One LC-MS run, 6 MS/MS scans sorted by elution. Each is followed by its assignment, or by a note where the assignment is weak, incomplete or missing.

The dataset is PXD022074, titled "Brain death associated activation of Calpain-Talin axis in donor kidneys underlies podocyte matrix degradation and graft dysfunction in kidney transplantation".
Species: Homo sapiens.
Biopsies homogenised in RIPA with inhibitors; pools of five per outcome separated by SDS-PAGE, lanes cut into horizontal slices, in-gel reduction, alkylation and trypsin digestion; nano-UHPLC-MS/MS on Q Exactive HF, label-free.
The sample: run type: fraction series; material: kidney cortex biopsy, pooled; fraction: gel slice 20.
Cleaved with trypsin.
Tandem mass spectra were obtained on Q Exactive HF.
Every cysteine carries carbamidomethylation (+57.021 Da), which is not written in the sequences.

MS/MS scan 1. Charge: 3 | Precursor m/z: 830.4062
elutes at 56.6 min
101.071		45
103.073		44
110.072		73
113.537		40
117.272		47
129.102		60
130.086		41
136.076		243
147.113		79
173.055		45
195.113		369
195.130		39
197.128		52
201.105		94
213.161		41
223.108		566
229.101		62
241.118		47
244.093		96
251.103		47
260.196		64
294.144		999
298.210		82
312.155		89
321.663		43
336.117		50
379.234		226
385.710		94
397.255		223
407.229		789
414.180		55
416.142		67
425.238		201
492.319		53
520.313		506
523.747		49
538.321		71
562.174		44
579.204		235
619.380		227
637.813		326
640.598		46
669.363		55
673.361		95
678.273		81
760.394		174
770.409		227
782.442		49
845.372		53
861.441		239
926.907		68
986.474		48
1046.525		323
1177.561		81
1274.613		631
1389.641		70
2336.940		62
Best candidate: [Acetyl]-TPALIVYGDQDPMGQTSFEHLK
Certainty: 75%
Other contenders: something unlisted, probability 25%
Interpreted peaks:
101.071 imm(Q)
110.072 imm(H)
129.102 y1-H2O
130.086 y1-NH3
136.076 imm(Y)
147.113 y1
173.055 internal GD
201.105 internal PM-CO
213.161 internal IV
223.108 b2-H2O
229.101 internal PM
241.118 b2
244.093 internal DQ
260.196 y2
294.144 b3-H2O
298.210 internal ALI
312.155 b3
336.117 internal YGD
397.255 y3
407.229 b4-H2O
414.180 internal PMGQ
416.142 internal GDQD
425.238 b4
520.313 b5-H2O
538.321 b5
619.380 b6-H2O
637.813 y11^2
673.361 y5
760.394 y6
782.442 b7-H2O
845.372 y15^2
861.441 y7
926.907 y16^2
1046.525 y9
1177.561 y10
1274.613 y11
1389.641 y12

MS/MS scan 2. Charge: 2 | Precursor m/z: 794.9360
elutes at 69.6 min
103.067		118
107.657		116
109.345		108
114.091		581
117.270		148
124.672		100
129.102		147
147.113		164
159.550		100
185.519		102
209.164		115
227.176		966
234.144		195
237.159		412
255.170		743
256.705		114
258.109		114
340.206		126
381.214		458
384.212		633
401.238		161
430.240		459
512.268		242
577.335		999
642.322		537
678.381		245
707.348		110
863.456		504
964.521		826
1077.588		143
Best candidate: [Acetyl]-VLEQLTGQTPVFSK
Certainty: 85%
Other contenders: something unlisted, probability 15%
PTMs: acetylation on the N-terminus; From protein: Large ribosomal subunit protein uL5 (RPL11, P62913); Order taken from the database: V1-L2, G7-Q8, P10-V11
Interpreted peaks:
114.091 a1
129.102 y1-H2O
147.113 y1
227.176 a2
234.144 y2
237.159 b2-H2O
255.170 b2
258.109 internal EQ
381.214 y3
384.212 b3
512.268 b4
577.335 y5
678.381 y6
863.456 y8
964.521 y9
1077.588 y10

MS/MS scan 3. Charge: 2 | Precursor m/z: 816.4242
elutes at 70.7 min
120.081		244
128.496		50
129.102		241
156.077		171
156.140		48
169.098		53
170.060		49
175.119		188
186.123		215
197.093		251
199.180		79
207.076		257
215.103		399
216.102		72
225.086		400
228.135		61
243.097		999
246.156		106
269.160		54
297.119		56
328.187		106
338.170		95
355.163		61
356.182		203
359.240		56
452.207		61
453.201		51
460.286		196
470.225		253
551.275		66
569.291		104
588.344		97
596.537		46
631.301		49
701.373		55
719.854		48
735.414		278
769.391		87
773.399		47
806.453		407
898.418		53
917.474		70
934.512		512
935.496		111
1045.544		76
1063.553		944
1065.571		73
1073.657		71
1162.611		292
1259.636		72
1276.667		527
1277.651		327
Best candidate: [Acetyl]-EAINVEQAFQTIAR
Certainty: 50%
Other contenders: something unlisted, probability 50%
Interpreted peaks:
120.081 imm(F)
175.119 y1
215.103 a2
225.086 b2-H2O
228.135 internal IN
243.097 b2
246.156 y2
328.187 a3
338.170 b3-H2O
356.182 b3
359.240 y3
453.201 b4-NH3
460.286 y4
470.225 b4
569.291 b5
588.344 y5
735.414 y6
806.453 y7
934.512 y8
1045.544 y9-H2O
1063.553 y9
1162.611 y10
1259.636 y11-NH3
1276.667 y11

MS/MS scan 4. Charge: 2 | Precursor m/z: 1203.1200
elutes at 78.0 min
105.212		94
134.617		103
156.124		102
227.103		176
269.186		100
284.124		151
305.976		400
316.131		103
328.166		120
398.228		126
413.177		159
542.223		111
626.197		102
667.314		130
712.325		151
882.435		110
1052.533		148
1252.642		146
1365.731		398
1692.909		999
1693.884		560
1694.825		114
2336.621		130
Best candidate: LGPEWEPMVLSLGLSQTDIYR selected as M+1
Certainty: 90%
PTMs: none; From protein: Death domain-containing protein CRADD (CRADD, P78560); Order taken from the database: L1-E6, P7-V9, S11-L12, G13-L14, S15-R21
Interpreted peaks:
227.103 internal PE
284.124 internal GPE
328.166 internal PMV
413.177 internal PEW
542.223 internal PEWE
712.325 b6
882.435 y7
1052.533 y9
1252.642 y11
1365.731 y12
1692.909 y15

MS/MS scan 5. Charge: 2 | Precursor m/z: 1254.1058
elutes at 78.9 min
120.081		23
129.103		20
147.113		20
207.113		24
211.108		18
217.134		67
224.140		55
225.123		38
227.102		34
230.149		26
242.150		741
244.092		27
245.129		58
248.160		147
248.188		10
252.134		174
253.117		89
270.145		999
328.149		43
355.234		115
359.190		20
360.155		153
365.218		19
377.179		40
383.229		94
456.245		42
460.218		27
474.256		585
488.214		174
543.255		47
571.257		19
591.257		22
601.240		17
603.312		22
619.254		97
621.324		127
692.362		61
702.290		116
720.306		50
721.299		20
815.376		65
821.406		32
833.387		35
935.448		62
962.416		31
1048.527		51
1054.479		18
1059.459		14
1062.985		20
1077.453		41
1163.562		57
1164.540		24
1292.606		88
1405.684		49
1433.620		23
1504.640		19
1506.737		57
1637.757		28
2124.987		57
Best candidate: [Acetyl]-NLIPFDQMTIEDLNEAFPETK
Certainty: 70%
Other contenders: something unlisted, probability 30%
Interpreted peaks:
120.081 imm(F)
129.103 y1-H2O
147.113 y1
217.134 internal PF-CO
227.102 internal PE
230.149 y2-H2O
242.150 a2
244.092 internal DQ
245.129 internal PF
248.160 y2
252.134 b2-H2O
253.117 b2-NH3
270.145 b2
328.149 internal PET
355.234 a3
359.190 y3-H2O
360.155 internal PFD
365.218 b3-H2O
383.229 b3
456.245 y4-H2O
474.256 y4
488.214 internal PFDQ
603.312 y5-H2O
619.254 internal PFDQM
621.324 y5
692.362 y6
720.306 internal PFDQMT
821.406 y7
935.448 y8
1048.527 y9
1054.479 y18-NH3^2
1062.985 y18^2
1163.562 y10
1292.606 y11
1405.684 y12
1506.737 y13
2124.987 y18

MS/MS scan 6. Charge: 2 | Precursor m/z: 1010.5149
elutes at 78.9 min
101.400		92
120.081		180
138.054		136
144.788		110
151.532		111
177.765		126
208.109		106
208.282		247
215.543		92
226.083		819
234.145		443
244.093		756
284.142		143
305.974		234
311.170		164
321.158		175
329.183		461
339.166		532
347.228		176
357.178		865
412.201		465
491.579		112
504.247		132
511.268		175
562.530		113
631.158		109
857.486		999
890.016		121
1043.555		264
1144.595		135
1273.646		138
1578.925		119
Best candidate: [Acetyl]-NSLFGSVETWPWQVLSK
Certainty: 90%
PTMs: acetylation on the N-terminus; From protein: Heme-binding protein 1 (HEBP1, Q9NRV9); Order taken from the database: N1-S2, G5-V7, P11-V14, S16-K17
Interpreted peaks:
120.081 imm(F)
226.083 b2-H2O
234.145 y2
244.093 b2
329.183 a3
339.166 b3-H2O
347.228 y3
357.178 b3
504.247 b4
511.268 internal PWQV
857.486 y7
1043.555 y8
1144.595 y9
1273.646 y10